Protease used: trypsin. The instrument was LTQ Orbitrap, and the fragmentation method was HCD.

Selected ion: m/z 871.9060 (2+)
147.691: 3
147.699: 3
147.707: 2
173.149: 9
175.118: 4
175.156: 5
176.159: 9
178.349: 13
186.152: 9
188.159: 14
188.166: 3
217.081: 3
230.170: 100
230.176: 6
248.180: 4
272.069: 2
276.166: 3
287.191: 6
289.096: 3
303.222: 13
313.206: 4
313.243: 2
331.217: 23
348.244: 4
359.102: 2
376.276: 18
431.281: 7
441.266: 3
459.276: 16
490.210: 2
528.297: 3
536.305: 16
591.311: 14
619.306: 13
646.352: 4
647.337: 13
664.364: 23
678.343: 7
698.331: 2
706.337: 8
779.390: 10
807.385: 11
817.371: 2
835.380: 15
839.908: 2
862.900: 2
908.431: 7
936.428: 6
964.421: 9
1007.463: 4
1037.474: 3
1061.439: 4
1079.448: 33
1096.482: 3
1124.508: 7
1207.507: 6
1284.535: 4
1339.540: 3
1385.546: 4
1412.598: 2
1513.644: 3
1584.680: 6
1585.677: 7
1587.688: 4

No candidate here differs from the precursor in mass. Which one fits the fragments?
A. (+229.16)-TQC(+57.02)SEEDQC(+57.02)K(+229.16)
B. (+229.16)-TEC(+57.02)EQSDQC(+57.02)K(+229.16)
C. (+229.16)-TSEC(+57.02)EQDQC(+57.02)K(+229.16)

The answer is A. Matched fragment ions of the b and y series: 17 for A, 9 for B and 9 for C.

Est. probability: 99%
Assignments:
217.081  internal SE
230.170  intact tag
289.096  internal QC(+57.02)
303.222  a1
331.217  b1
376.276  y1
431.281  a2
441.266  b2-H2O
459.276  b2
536.305  y2
591.311  a3
619.306  b3
646.352  y3-H2O
647.337  y3-NH3
664.364  y3
678.343  a4
706.337  b4
779.390  y4
807.385  a5
817.371  b5-H2O
835.380  b5
862.900  precursor-H2O^2
908.431  y5
936.428  a6
964.421  b6
1037.474  y6
1061.439  b7-H2O
1079.448  b7
1124.508  y7
1207.507  b8
1284.535  y8
1412.598  y9